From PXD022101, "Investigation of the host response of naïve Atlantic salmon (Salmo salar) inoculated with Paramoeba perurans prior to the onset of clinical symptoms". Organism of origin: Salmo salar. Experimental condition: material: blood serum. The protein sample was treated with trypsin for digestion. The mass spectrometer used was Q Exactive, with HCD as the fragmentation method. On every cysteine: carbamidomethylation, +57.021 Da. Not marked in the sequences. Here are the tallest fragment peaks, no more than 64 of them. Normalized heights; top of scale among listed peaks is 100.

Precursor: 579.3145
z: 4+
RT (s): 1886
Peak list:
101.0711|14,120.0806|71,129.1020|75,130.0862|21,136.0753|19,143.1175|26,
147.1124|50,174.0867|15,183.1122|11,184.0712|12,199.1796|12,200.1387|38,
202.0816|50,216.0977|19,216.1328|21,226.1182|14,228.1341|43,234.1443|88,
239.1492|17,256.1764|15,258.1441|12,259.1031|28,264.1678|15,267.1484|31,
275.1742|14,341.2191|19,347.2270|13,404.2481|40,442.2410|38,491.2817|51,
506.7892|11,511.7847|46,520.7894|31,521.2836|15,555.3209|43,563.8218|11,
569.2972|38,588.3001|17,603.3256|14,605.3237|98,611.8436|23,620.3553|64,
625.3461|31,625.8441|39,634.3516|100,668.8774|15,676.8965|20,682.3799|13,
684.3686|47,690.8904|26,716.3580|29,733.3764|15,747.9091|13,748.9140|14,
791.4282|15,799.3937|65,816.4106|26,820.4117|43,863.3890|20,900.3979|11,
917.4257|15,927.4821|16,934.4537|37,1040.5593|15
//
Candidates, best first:
#1 VRGELEDKINLLNSQNSGISK: 99%
Formula: C97H168N30O35
Theoretical neutral mass: 2313.2288 Da
Matched intensity: 80%
Source protein: Leucine-rich repeat-containing protein DDB_G0290503 isoform X1 (LOC106569441, A0ABM3CUI0)
Organism: Salmo salar
Interpreted peaks: 634.3516 b11^2, 605.3237 y6, 234.1443 y2, 129.1020 y1-H2O, 120.0806 b2-NH3^2, 799.3937 b7, 491.2817 y5, 202.0816 int NS, 147.1124 y1, 684.3686 b6, 511.7847 b9-H2O^2, 555.3209 b5, 820.4117 y8, 228.1341 int IN, 404.2481 y4, 625.8441 b11-NH3^2, 442.2410 b4, 569.2972 b10-NH3^2, 200.1387 int IN-CO, 934.4537 y9, 520.7894 b9^2, 625.3461 b11-H2O^2, 716.3580 y7-NH3, 259.1031 int NSG, 690.8904 b12^2, 130.0862 y1-NH3, 216.1328 y2-H2O, 216.0977 int SQ, 341.2191 int INL, 588.3001 y6-NH3, 239.1492 b2-NH3, 927.4821 b8, 1040.5593 b9, 256.1764 b2, 733.3764 y7, 791.4282 b14^2, 174.0867 int NS-CO, 917.4257 y9-NH3, 101.0711 immonium Q, 682.3799 b12-NH3^2, 747.9091 b13^2, 347.2270 y3, 258.1441 int SGI, 184.0712 int NS-H2O